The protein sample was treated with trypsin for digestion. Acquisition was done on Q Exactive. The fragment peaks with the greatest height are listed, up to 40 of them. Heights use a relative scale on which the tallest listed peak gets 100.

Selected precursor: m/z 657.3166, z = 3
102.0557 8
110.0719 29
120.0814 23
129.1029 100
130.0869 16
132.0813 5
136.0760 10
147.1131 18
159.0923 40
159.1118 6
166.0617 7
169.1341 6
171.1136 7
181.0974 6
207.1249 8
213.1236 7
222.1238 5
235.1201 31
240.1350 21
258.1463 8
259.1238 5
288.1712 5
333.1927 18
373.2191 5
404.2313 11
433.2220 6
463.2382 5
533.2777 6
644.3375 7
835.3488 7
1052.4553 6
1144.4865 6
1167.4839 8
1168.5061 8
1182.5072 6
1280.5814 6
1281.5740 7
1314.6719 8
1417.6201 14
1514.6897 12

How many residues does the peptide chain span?
A total of 16 residues.

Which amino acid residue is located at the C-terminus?
K = lysine.

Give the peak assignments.
y1 +K = 147.1131, y2 +W = 333.1927, y3 +A = 404.2313, y4 +E = 533.2777, y8 = 1052.4553, y9 +D = 1167.4839, y10 +I = 1280.5814, y11 +H = 1417.6201, y12 +P = 1514.6897, b2 +KE = 258.1463, y1-H2O = 129.1029, y1-NH3 = 130.0869, b2-H2O = 240.1350, int PH-CO = 207.1249, int PH = 235.1201, int PTPH = 433.2220, immonium E = 102.0557, immonium H = 110.0719, immonium F = 120.0814, immonium W = 159.0923, y10 13C = 1281.5740

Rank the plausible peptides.
- KEPTPHIDEQDFEAWK (0.99)

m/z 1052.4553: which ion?
Peak m/z 1052.4553 -> y8: the last 8 residues (EQDFEAWK), charge 1+.